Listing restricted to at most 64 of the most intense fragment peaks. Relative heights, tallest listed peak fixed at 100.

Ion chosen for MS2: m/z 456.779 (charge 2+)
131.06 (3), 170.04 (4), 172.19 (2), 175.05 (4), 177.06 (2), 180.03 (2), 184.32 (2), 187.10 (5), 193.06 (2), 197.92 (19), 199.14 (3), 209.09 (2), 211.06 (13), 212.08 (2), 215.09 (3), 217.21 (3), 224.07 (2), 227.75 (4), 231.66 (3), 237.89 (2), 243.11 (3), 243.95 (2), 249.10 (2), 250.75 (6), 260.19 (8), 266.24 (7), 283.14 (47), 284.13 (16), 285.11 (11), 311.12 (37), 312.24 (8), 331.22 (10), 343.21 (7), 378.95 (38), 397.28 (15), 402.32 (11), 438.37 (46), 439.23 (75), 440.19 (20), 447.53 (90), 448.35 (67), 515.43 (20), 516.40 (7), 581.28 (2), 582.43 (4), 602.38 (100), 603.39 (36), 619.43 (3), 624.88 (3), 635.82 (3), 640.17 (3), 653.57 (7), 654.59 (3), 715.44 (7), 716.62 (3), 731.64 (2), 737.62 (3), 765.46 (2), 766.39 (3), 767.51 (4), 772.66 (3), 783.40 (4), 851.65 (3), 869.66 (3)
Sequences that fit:
- [Delta:H(2)C(2)]-NGLSLAALK 80%
Observed mass: 911.543 Da
What each peak is:
- y6, 602.38
- prec-H2O 2+, 447.53
- a3, 283.14
- b3, 311.12
- y6 M+1, 603.39
- y5, 515.43
- b2, 197.92
- y4, 402.32
- y3, 331.22
- y2, 260.19
- y7, 715.44
- y5 M+1, 516.40
- b6, 582.43
- a2, 170.04
- b8, 766.39
- y2-NH3, 243.11
- y7 M+1, 716.62
- b2-H2O, 180.03

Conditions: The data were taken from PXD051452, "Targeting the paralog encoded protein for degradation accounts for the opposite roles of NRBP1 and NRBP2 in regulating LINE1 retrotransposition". Organism(s): Homo sapiens. Recorded for this sample: strain: MCF-7; material: cells; extract: immunoprecipitate, in-gel trypsin digest. Cleavage enzyme: trypsin. Expect fragment mass errors of up to 0.5 m/z.